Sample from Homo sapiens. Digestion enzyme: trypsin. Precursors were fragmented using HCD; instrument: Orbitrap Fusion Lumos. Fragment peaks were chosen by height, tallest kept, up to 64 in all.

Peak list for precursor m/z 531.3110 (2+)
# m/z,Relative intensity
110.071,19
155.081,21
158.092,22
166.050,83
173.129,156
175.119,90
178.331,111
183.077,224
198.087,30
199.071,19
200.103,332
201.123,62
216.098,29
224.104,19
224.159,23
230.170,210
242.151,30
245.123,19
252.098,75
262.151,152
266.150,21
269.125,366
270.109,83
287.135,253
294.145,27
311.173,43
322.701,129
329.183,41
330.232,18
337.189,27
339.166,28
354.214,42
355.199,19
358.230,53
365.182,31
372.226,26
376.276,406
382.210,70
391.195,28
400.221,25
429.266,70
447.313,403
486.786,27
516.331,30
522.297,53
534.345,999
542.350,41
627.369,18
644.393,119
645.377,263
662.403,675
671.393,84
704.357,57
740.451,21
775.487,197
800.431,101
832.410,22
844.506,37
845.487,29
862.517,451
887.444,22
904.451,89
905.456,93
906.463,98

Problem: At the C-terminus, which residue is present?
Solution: Lysine [K].

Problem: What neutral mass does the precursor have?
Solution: Computed: 1060.607 Da. Method: (m/z − 1.00728) × 2.

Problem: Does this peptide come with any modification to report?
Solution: Affirmative: a TMT 6/10/11-plex tag on K8.

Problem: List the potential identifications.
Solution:
  AQSLQSAK[+229.1629] (99%)

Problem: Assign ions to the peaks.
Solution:
ion	m/z
internal SL-CO	173.129
b(2)-NH3	183.077
internal QS-H2O	198.087
b(2)	200.103
internal SL	201.123
internal QS	216.098
tag ion	230.170
internal LQ	242.151
b(3)-H2O	269.125
b(3)-NH3	270.109
b(3)	287.135
internal QSL-H2O	311.173
y(4)-H2O(2+)	322.701
internal QSL	329.183
a(4)	372.226
y(1)	376.276
b(4)-H2O	382.210
b(4)	400.221
y(2)	447.313
y(7)-H2O(2+)	486.786
y(3)-H2O	516.331
y(3)	534.345
y(4)-H2O	644.393
y(4)-NH3	645.377
y(4)	662.403
y(5)	775.487
y(6)-H2O	844.506
y(6)-NH3	845.487
y(6)	862.517

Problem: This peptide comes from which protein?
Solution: Periplakin (PPL, O60437), residues 722 to 729.